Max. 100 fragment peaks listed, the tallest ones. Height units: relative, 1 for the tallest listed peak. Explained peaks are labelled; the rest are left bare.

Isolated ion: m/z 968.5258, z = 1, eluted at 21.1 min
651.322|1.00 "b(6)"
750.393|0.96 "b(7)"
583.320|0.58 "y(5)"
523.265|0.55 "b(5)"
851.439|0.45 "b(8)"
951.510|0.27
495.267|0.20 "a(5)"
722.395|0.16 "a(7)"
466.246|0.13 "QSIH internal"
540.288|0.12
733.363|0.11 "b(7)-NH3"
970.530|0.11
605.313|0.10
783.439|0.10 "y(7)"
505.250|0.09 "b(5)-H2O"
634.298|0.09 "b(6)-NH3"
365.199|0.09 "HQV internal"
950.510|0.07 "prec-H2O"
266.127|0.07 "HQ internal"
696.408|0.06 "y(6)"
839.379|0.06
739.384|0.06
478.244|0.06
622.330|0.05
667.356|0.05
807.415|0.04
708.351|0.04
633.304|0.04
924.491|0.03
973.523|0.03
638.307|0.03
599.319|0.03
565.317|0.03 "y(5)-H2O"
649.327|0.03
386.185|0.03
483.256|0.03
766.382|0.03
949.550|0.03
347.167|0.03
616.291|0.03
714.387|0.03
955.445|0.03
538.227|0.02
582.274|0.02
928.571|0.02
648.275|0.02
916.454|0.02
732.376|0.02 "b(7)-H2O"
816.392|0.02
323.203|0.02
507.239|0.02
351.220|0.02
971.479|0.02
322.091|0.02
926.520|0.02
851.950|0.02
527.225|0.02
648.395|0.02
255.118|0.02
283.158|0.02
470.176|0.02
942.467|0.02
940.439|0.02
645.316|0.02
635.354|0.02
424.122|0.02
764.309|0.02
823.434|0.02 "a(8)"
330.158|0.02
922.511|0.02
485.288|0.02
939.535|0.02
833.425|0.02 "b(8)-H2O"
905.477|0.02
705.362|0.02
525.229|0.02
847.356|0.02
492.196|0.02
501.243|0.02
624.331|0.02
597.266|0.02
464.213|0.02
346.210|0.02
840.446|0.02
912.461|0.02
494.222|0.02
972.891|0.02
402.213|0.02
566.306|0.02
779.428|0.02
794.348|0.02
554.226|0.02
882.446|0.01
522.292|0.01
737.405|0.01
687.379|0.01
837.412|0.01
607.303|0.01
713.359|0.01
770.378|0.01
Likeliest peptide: GQSIHQVTV
P(correct): 99%
Next best: n/a
Elemental formula: C41H69N13O14
Monoisotopic mass: 967.5087 Da
Precursor mass error: +10.1 ppm
Protein match: Signal transducing adapter molecule 2 (STAM2, O75886)
Taxon: Homo sapiens
Residues whose order the peaks leave open: G1-Q2

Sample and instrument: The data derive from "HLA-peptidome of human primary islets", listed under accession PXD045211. The origin of the sample is Homo sapiens. Islets lysed by bead beating in IGEPAL buffer; HLA-I complexes immunoprecipitated with W6/32 beads, peptides acid-eluted, 5 kDa filtered, C18 cleaned; nanoElute Aurora C18 60 min gradient on timsTOF SCP, DDA-PASEF. The sample: material: pancreatic islets; clinical group: non-diabetic donor; treatment: none (untreated); extract: HLA class I-bound peptides (W6/32 immunoprecipitation). No enzymatic digestion preceded the measurement of these peptides. Spectra were acquired on timsTOF SCP.